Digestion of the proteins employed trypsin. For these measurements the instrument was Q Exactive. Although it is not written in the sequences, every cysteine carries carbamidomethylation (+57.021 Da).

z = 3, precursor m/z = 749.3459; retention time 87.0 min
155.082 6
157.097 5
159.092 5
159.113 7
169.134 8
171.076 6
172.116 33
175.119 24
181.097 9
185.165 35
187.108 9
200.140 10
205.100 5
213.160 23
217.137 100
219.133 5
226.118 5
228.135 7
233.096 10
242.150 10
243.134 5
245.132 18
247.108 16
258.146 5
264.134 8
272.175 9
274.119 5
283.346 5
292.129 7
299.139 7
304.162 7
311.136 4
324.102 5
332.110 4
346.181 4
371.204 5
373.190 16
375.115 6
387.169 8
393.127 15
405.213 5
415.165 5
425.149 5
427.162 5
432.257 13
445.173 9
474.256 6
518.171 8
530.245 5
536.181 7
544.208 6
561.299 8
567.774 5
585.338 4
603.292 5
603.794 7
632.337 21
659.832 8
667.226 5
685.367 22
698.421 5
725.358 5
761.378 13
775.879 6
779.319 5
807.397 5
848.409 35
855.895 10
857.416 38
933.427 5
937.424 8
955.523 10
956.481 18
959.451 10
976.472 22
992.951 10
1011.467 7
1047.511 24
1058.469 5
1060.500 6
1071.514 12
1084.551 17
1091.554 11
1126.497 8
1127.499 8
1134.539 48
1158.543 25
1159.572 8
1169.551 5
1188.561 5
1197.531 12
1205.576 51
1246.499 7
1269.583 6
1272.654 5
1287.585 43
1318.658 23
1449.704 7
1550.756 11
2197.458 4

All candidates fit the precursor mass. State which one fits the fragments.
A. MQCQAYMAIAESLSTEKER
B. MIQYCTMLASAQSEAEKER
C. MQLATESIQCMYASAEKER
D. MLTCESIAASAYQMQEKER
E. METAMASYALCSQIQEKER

It's B: MIQYCTMLASAQSEAEKER. Matched b and y ions by option: 4 for A, 23 for B, 7 for C, 7 for D and 4 for E.

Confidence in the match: 0.99
Fragment matches: [(217.137, "a2"), (1205.576, "y11"), (1134.539, "y10"), (848.409, "y7"), (175.119, "y1"), (1047.511, "y9"), (1318.658, "y12"), (976.472, "y8"), (632.337, "y5"), (245.132, "b2"), (373.190, "b3"), (393.127, "int. CTM"), (432.257, "y3"), (761.378, "y6"), (1550.756, "y14"), (242.150, "int. IQ"), (992.951, "y17-NH3++"), (959.451, "y8-NH3"), (855.895, "y15++"), (233.096, "int. TM"), (937.424, "y16++"), (264.134, "int. QY-CO"), (561.299, "y4"), (659.832, "y12++"), (292.129, "int. QY"), (1449.704, "y13"), (603.794, "y11++ 13C"), (304.162, "y2"), (375.115, "int. CTM-H2O"), (775.879, "y14++"), (205.100, "int. TM-CO"), (258.146, "int. EK"), (567.774, "y10++"), (779.319, "b6-H2O"), (405.213, "int. IQY"), (324.102, "int. YC"), (1188.561, "y11-NH3"), (603.292, "y11++"), (425.149, "int. YCT"), (725.358, "y13++"), (346.181, "int. TML")]